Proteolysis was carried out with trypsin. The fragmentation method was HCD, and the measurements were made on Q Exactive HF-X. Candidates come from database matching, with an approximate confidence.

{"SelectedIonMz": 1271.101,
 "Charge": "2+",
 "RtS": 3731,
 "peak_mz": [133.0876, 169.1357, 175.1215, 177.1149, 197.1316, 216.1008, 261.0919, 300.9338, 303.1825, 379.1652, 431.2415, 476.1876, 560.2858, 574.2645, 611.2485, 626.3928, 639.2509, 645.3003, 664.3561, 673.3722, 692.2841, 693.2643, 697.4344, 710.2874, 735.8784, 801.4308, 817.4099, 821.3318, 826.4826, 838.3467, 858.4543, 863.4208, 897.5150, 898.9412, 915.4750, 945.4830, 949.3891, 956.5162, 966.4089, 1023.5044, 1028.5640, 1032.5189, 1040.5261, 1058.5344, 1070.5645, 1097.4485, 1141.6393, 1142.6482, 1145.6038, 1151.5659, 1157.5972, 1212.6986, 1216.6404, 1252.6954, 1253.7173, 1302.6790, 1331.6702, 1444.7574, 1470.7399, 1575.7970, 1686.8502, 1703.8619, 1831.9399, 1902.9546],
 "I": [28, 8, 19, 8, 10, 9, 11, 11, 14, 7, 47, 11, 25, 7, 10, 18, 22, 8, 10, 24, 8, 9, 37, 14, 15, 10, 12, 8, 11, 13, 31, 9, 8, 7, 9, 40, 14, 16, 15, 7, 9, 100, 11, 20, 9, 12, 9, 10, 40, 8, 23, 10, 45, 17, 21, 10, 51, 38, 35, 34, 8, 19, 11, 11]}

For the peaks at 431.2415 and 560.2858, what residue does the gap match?
The spacing comes out at 129.0443. That corresponds to glutamate (E), residue mass 129.0426.

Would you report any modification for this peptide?
No, nothing to report.

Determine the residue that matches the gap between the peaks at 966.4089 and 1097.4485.
Observed 131.0396, residue mass 131.0405, matched to methionine (M).

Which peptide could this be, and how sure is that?
* METNYAQQMLDALSSGQLEGAQR [99%]

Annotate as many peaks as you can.
1032.52 -> y10; 1331.67 -> y13; 431.24 -> y4; 1216.64 -> y12; 945.48 -> y9; 1145.60 -> y11; 1444.76 -> y14; 1575.80 -> y15; 858.45 -> y8; 560.29 -> y5; 673.37 -> y6; 639.25 -> b5; 175.12 -> y1; 1703.86 -> y16; 966.41 -> b8; 303.18 -> y2; 949.39 -> b8-17; 710.29 -> b6; 838.35 -> b7; 1097.45 -> b9; 1902.95 -> y18; 476.19 -> b4; 261.09 -> b2; 801.43 -> y7; 693.26 -> b6-17; 216.10 -> int TN; 692.28 -> b6-18; 379.17 -> int TNY

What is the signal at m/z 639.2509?
Assignment for m/z 639.2509: b5, i.e. the first 5 residues (METNY), charge 1+.

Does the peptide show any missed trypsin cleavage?
Missed sites: 0.

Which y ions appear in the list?
y1, y2, y4, y5, y6, y7, y8, y9, y10, y11, y12, y13, y14, y15, y16 and y18.